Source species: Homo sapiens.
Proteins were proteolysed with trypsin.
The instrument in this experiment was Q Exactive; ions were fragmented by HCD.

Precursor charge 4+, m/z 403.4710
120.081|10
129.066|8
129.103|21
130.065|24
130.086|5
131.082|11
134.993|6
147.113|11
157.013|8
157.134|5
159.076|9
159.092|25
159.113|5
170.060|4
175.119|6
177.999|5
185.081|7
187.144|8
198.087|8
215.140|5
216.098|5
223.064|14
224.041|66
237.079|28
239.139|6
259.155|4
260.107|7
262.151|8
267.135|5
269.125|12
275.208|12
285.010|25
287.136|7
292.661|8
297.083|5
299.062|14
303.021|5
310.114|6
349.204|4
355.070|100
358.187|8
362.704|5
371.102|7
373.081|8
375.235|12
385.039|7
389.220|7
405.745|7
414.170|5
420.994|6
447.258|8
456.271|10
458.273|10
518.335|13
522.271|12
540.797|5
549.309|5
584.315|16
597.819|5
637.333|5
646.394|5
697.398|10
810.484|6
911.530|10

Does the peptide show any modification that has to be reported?
None.

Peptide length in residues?
Its length is 15 residues.

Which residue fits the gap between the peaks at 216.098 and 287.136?
The interval measures 71.038 and matches alanine (A), residue mass 71.037.

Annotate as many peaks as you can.
ion	m/z
y1 +K	147.113
y2 +K	275.208
y4 +GD	447.258
y5 +H	584.315
y5^2	292.661
y6 +I	697.398
y6^2	349.204
y7 +L	810.484
y7^2	405.745
y8 +T	911.530
y8^2	456.271
y9^2 +W	549.309
b2 +GA	129.066
b3 +S	216.098
b4 +A	287.136
y1-18	129.103
y1-17	130.086
y9-17^2	540.797
y10-17^2	597.819
b3-18	198.087
b4-18	269.125
internal-HGD	310.114
imm. W	159.092

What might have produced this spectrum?
GASAINWTLIHGDKK, 99%

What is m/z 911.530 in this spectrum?
The peak at m/z 911.530 is the ion y8, which here means the last 8 residues (TLIHGDKK), charge 1+.

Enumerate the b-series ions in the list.
b2, b3 and b4.

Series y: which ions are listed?
y1, y2, y4, y5, y6, y7, y8 and y9.